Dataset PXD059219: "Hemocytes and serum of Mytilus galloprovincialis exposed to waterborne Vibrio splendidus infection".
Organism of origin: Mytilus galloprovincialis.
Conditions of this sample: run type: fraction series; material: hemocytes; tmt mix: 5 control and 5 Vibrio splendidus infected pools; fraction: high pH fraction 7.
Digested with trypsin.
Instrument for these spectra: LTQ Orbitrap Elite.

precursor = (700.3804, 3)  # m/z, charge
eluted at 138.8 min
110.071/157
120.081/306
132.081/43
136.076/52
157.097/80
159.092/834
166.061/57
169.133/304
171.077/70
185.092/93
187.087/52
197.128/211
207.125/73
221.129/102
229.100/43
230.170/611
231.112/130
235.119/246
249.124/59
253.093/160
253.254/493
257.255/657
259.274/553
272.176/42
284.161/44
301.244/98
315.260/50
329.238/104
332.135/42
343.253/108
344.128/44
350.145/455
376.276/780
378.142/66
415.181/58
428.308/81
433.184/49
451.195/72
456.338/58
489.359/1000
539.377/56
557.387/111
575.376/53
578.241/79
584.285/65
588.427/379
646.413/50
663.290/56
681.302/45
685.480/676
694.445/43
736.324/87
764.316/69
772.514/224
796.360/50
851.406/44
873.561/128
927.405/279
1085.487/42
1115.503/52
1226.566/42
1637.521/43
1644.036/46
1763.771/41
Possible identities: {"FTTPHDPMWLTSPVLK(tmt)": "99%"}
Modifications: a TMT 6/10/11-plex tag on K16
Monoisotopic mass: 2098.1124 Da
Error: +3.3 ppm
Share of listed intensity explained: 70%
Bond coverage: 10 of 15
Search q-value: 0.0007
Protein match: Glucose-methanol-choline oxidoreductase N-terminal domain-containing protein (MGAL_10B090091, A0A8B6D4D5)
Position in protein: 81-96
Species: Mytilus galloprovincialis
Observed mass: 2098.119 Da
Order not fixed by the main ion series: F1-T2, T3-H5, D6-P7, W9-L10
Peak annotations: 489.359 (y2) | 159.092 (imm(W)) | 376.276 (y1) | 685.480 (y4) | 230.170 (tag ion) | 350.145 (internal PHD) | 588.427 (y3) | 120.081 (imm(F)) | 169.133 (internal PV-CO) | 927.405 (b8) | 235.119 (internal PH) | 772.514 (y5) | 197.128 (internal PV) | 253.093 (internal HD) | 110.071 (imm(H)) | 231.112 (b2-H2O) | 873.561 (y6) | 221.129 (a2) | 185.092 (internal SP) | 157.097 (internal SP-CO) | 578.241 (internal PHDPM) | 207.125 (internal PH-CO) | 451.195 (internal TPHD) | 764.316 (internal PHDPMW) | 584.285 (b5) | 249.124 (b2) | 415.181 (internal PMW) | 796.360 (b7) | 681.302 (b6-H2O) | 344.128 (internal DPM) | 284.161 (internal SPV) | 229.100 (internal PM) | 1226.566 (b10)